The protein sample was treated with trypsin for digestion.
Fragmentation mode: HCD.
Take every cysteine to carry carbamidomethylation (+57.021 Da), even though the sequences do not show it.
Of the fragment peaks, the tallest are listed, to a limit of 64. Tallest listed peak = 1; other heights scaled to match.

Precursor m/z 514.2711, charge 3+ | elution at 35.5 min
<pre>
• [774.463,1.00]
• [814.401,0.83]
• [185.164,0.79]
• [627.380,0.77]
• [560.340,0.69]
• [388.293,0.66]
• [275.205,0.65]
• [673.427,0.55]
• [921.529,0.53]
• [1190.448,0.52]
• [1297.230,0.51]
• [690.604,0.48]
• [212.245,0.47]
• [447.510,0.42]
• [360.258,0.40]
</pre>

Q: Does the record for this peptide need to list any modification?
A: No, none.

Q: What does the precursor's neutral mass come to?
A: In daltons, 1539.791, from (m/z − 1.00728) × 3.

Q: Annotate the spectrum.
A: [(275.205, "y2+"), (388.293, "y3+"), (560.340, "y5+"), (673.427, "y6+"), (774.463, "y7+"), (921.529, "y8+")]

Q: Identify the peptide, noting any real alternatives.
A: NNYDIFTLGDIKK
Confidence: 0.99